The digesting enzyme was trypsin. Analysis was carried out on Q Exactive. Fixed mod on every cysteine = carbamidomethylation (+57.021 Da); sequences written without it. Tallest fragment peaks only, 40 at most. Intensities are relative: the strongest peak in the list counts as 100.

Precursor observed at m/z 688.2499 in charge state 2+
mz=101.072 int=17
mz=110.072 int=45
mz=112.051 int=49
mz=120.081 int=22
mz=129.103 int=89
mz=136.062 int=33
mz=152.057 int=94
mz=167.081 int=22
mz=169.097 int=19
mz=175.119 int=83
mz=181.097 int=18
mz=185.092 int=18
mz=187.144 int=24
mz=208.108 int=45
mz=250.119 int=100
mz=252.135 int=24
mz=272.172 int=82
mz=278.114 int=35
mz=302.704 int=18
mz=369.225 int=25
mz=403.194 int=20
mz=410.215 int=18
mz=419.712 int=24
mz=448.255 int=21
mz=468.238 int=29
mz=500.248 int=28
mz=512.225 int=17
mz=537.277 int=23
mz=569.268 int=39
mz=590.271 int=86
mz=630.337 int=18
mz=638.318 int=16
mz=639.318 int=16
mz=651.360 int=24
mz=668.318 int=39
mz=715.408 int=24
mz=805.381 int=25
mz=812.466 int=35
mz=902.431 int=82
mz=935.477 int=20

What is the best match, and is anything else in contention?
[Acetyl]-S[Phospho]S[Phospho]PPHMQSFR
Posterior probability: 0.99

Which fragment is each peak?
* 101.072 = imm Q
* 110.072 = imm H
* 120.081 = imm F
* 175.119 = y1+
* 403.194 = y6++
* 500.248 = y8++
* 537.277 = y4+
* 668.318 = y5+
* 805.381 = y6+
* 902.431 = y7+

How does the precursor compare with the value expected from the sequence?
The m/z calculates to 688.2487, so the error is +1.7 ppm.

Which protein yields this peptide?
DNA polymerase eta (polh, Q7SDN7), residues 2 to 11.

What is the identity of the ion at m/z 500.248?
m/z 500.248 is due to y8++, that is, the last 8 residues (PPHMQSFR), charge 2+.